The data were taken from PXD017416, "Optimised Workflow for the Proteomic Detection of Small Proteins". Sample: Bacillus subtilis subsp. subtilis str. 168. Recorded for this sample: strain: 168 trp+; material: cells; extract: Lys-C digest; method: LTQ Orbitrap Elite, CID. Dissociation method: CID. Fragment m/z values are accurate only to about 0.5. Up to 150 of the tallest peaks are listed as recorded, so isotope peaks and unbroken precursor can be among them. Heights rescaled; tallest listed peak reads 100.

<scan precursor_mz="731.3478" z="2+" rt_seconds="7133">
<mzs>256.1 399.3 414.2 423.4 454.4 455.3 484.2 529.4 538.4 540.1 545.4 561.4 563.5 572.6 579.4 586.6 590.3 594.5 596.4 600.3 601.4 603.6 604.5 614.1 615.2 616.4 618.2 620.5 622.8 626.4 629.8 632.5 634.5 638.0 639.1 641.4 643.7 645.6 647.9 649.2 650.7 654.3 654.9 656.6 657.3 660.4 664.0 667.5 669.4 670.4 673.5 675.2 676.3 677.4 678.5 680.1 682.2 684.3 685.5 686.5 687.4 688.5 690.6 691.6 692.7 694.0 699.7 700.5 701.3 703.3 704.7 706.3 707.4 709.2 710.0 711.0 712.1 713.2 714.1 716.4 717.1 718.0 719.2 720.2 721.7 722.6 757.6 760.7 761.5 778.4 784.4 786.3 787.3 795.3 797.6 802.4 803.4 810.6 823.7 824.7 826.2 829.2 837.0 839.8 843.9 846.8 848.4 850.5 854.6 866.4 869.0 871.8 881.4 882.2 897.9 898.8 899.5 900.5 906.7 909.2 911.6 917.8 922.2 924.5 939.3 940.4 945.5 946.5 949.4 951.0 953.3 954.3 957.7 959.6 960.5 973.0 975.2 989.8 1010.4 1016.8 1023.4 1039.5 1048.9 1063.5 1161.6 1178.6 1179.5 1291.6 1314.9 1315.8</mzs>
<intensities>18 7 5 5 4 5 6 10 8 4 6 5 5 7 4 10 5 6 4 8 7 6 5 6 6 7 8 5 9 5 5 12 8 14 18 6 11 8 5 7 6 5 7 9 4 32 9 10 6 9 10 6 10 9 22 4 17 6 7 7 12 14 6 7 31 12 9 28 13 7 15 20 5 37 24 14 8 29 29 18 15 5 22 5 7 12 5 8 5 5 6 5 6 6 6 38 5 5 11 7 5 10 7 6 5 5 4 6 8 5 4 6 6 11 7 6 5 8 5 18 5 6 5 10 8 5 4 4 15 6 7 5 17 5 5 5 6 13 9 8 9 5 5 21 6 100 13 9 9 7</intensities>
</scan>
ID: [+57.0215]-IIDNFYTDFEK
Est. probability: 70%
Observed mass: 1460.681 Da
Fragment matches:
b3: 399.3
y3: 423.4
y4: 538.4
b5: 660.4
parent-H2O++: 722.6
y6-H2O: 784.4
y6: 802.4
y6 13C: 803.4
b7: 924.5
y7: 949.4
b8: 1039.5
y8: 1063.5
y9: 1178.6
y9 13C: 1179.5
y10: 1291.6